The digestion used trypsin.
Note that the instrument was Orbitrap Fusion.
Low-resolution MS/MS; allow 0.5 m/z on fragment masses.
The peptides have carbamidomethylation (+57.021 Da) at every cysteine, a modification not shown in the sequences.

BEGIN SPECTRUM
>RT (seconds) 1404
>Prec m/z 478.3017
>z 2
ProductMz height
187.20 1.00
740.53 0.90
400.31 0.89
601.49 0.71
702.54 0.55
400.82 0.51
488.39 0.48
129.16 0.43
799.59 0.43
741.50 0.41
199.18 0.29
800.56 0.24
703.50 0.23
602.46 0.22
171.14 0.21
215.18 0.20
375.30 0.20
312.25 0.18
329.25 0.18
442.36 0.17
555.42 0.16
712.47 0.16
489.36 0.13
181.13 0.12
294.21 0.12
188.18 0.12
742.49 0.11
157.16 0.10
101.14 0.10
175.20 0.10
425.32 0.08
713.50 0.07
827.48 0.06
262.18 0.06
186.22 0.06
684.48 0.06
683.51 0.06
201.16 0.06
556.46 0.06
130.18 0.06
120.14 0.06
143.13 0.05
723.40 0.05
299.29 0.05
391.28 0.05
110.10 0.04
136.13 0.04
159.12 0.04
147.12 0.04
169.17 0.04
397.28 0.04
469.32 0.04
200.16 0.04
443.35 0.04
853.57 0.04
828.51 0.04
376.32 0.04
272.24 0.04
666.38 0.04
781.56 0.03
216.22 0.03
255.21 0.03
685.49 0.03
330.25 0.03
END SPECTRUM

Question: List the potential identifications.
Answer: GVPTIIISR [firm, 99%]

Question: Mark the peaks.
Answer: 175.20 -> y(1) | 262.18 -> y(2) | 375.30 -> y(3) | 488.39 -> y(4) | 601.49 -> y(5) | 702.54 -> y(6) | 799.59 -> y(7) | 400.31 -> y(7)²⁺ | 157.16 -> b(2) | 684.48 -> y(6)-H2O | 129.16 -> a(2) | 469.32 -> p-H2O²⁺ | 376.32 -> y(3) isotope | 489.36 -> y(4) isotope | 602.46 -> y(5) isotope | 703.50 -> y(6) isotope | 800.56 -> y(7) isotope

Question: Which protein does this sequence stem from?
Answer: Ribulose-phosphate 3-epimerase (Nmar_0299, A9A411), residues 246 to 254.